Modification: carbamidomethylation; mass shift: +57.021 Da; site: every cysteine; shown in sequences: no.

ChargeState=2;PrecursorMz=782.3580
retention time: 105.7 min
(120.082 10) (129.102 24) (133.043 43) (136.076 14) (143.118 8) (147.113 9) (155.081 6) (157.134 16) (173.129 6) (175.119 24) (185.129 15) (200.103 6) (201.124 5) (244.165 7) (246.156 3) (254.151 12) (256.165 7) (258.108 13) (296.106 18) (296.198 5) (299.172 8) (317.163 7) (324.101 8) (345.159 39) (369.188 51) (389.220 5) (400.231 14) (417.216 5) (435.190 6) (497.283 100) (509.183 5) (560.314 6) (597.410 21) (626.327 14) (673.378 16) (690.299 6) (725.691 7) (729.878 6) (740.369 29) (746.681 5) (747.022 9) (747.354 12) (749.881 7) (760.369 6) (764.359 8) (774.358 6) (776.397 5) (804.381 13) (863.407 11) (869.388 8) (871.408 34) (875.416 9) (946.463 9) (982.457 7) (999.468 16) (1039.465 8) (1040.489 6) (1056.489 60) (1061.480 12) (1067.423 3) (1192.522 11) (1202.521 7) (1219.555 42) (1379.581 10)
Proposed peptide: ALCYGQMNEPPGAR
Assignment confidence: 99%
Close rivals: none in contention
Modifications: only the fixed ones | Calculated monoisotopic mass: 1562.6970 Da | Explained intensity: 58% | Bond coverage: 11 of 13 | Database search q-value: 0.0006 | Neutral mass: 1562.701 Da
Annotated peaks: y5 (497.283), y10 (1056.489), immonium C(cam) (133.043), y11 (1219.555), b3 (345.159), y8 (871.408), y7 (740.369), y1 (175.119), internal CY-CO (296.106), a2 (157.134), y9 (999.468), b2 (185.129), y4 (400.231), y6 (626.327), immonium Y (136.076), y12 (1379.581), internal CY (324.101), y10-NH3 (1039.465), a3 (317.163), y11-NH3 (1202.521), y12++ (690.299), internal PG (155.081), internal CYGQ (509.183), b9 (1067.423), y2 (246.156)

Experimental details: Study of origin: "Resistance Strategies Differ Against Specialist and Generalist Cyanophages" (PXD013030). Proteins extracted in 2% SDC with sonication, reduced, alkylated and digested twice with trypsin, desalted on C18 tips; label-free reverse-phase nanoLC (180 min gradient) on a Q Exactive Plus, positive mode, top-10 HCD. Sample conditions: organism: Synechococcus; treatment: cyanophage infection. The peptides result from digestion with trypsin. Fragmentation | HCD.